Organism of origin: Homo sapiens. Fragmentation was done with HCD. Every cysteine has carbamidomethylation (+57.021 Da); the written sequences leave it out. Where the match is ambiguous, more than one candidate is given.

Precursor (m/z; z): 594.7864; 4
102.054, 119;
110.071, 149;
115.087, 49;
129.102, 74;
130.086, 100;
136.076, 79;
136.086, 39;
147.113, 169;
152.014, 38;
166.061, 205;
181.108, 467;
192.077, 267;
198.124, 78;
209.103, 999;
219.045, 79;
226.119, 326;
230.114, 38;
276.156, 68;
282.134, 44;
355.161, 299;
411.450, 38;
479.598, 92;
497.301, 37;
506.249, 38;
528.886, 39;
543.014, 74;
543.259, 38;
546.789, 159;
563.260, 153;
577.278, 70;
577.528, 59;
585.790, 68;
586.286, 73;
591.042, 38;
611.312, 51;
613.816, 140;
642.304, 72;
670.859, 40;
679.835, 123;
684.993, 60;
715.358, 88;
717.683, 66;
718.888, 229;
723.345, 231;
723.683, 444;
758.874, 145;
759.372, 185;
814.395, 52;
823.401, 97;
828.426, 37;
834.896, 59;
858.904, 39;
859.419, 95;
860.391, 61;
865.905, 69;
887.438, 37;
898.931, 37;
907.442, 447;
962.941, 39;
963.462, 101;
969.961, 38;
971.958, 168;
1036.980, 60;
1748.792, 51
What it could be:
- AHPQEPAESAHEPRLSAEYEK (secure)
Formula: C102H154N30O36
Calculated mass: 2375.1142 Da
Bonds covered: 12 of 20
Protein match: A-kinase anchor protein 12 (AKAP12, Q02952)
Annotation: y1+ +K 147.113, y2+ +E 276.156, y9++ 546.789, y10++ +E 611.312, y11++ +H 679.835, y12++ +A 715.358, y13++ +S 758.874, y13+++ 506.249, y14++ +E 823.401, y15++ +A 858.904, y16++ +P 907.442, y17++ +E 971.958, y19+++ +PQ 723.345, b2+ +AH 209.103, b5+ +PQE 563.260, b5++ 282.134, b8+ +PAE 860.391, y1-H2O+ 129.102, y1-NH3+ 130.086, y6-NH3++ 355.161, y14-H2O++ 814.395, y16-NH3++ 898.931, y17-H2O++ 962.941, y17-NH3++ 963.462, b6-H2O+ 642.304, a2+ 181.108, internal PQ-CO 198.124, internal PQ 226.119, E immonium 102.054, H immonium 110.071, Y immonium 136.076, y19+++ isotope 723.683, y13++ isotope 759.372